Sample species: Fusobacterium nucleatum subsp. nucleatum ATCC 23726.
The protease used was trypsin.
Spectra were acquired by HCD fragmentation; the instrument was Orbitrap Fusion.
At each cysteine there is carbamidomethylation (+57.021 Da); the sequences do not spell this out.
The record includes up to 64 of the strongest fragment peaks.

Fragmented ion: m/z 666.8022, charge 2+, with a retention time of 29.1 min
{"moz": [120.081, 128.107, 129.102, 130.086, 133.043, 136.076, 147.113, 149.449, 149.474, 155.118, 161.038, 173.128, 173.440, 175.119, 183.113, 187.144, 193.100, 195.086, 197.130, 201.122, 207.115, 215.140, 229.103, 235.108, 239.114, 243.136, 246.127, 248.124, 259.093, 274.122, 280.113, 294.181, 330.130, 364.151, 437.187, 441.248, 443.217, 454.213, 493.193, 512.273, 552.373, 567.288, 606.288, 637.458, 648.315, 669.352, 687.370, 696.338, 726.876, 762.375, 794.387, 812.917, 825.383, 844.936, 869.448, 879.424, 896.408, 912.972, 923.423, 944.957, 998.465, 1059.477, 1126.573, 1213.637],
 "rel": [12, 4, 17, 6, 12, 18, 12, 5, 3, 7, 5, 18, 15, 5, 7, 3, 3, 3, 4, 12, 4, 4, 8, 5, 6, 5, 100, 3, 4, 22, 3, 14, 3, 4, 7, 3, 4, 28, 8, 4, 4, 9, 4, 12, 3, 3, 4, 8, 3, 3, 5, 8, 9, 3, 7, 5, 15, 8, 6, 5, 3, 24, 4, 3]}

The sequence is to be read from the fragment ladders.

Taking the precursor at m/z 666.8022 with its charge of 2+, we get a neutral mass of 1331.590 Da.

y-ion series, C-terminus onward, starting at 19.018 (water plus a proton):
y1 147.113: +128.095 = K
y2 294.181: +147.068 = F
y3 454.213: +160.032 = C(+57.02)
y4 567.288: +113.075 = L/I
y5 696.338: +129.050 = E
y6 825.383: +129.045 = E
y7 896.408: +71.025 = A
y8 1059.477: +163.069 = Y
Intact peptide (MH+) less the final y ion: 273.12 = possibly C(+57.02) + L/I, or S + W (order not shown)

b ladder, starting at 1.007 for a proton, read from the N-terminus:
b2 274.122: +273.115 = possibly C(+57.02) + L/I, or S + W (order not shown)
b3 437.187: +163.065 = Y

Reading, N- to C-terminus: <273.115>YAEELCFK (unresolved stretches are given as masses). I and L are not distinguished.

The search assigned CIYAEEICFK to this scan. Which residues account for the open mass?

C[+57.0215]I weighs 273.115, for the gap of 273.115.
Its calculated mass is 1331.589 Da, and the precursor gives 1331.590.

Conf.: 0.99
Identified fragments: 120.081 -> imm F; 129.102 -> y1-H2O; 130.086 -> y1-NH3; 133.043 -> a1; 136.076 -> imm Y; 147.113 -> y1; 207.115 -> int(YA-CO); 215.140 -> int(EI-CO); 235.108 -> int(YA); 243.136 -> int(EI); 246.127 -> a2; 259.093 -> int(EE); 274.122 -> b2; 294.181 -> y2; 330.130 -> int(AEE); 364.151 -> int(YAE); 437.187 -> b3; 454.213 -> y3; 493.193 -> int(YAEE); 567.288 -> y4; 696.338 -> y5; 825.383 -> y6; 896.408 -> y7; 1059.477 -> y8